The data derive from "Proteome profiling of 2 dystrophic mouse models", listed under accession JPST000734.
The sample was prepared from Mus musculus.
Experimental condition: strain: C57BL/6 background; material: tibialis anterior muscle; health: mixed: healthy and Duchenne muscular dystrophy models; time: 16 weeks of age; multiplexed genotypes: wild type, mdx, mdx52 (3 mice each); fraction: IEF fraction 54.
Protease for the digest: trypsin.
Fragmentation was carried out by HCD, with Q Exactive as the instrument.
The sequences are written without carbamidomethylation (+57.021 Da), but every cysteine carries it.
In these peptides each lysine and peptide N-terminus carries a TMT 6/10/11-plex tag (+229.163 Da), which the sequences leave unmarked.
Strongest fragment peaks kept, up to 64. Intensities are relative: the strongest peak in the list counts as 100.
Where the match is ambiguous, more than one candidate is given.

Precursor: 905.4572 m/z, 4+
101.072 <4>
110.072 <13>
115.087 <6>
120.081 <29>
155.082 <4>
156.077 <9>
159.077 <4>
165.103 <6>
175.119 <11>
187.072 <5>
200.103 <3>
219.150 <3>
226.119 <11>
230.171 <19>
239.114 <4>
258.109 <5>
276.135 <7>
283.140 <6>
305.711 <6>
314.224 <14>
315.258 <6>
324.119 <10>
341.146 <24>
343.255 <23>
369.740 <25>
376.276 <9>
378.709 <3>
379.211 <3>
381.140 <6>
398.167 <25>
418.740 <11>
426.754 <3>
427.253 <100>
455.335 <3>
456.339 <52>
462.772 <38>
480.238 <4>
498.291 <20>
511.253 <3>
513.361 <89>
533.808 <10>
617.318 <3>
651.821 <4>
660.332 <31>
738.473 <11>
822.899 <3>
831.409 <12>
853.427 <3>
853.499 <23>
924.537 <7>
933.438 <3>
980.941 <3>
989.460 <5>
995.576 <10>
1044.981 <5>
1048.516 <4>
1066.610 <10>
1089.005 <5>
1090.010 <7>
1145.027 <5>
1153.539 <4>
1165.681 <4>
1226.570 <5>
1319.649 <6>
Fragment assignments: -
Putative peptide: unknown
Neutral mass: 3617.800 Da